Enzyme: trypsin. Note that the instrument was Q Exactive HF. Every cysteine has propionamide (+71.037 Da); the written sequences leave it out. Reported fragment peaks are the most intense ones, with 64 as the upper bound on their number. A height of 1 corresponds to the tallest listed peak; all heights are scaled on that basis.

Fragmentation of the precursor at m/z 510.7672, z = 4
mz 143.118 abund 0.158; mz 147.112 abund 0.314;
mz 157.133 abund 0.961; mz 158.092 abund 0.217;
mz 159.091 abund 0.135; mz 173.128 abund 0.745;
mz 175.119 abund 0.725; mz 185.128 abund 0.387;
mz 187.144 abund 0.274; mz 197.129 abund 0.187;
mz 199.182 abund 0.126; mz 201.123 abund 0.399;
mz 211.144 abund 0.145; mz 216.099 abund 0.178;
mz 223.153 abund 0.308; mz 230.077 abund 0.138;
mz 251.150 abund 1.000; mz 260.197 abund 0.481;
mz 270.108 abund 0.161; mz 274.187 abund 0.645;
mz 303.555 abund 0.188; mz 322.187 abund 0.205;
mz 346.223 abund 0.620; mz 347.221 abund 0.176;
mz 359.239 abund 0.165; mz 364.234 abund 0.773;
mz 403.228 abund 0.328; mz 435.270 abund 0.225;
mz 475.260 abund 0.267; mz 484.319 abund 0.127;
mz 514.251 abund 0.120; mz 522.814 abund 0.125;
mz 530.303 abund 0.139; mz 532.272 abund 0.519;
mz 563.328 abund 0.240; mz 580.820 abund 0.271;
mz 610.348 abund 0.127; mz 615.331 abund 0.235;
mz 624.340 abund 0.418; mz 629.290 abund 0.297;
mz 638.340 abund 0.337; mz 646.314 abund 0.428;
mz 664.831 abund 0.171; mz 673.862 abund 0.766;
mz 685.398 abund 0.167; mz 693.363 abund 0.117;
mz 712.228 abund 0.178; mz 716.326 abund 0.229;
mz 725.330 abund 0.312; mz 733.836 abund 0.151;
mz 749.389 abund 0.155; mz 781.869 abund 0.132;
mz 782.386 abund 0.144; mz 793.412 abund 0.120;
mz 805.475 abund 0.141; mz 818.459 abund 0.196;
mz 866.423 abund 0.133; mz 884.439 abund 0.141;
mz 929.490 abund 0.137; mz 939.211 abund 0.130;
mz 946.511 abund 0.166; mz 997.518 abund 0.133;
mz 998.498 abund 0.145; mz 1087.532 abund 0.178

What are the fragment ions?
175.119 -> y1+ +R; 274.187 -> y2+ +V; 403.228 -> y3+ +E; 532.272 -> y4+ +E; 646.314 -> y5+ +N; 251.150 -> b2+ +HL; 364.234 -> b3+ +L; 580.820 -> b10++; 624.340 -> b11++ +S; 158.092 -> y1-NH3+; 629.290 -> y5-NH3+; 725.330 -> y12-NH3++; 781.869 -> y13-NH3++; 346.223 -> b3-H2O+; 615.331 -> b11-H2O++; 223.153 -> a2+; 211.144 -> int. LP

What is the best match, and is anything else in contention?
HLLPLTDRVDSFNEEVR (near certain, 99%)

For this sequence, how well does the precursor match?
By calculation the m/z is 510.7682, which means an error of -1.9 ppm.

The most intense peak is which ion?
The ion b2+ accounts for m/z 251.150: the first 2 residues (HL), charge 1+.

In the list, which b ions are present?
b2, b3, b10 and b11.

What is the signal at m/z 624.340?
The signal at m/z 624.340 is annotated b11++: the first 11 residues (HLLPLTDRVDS), charge 2+.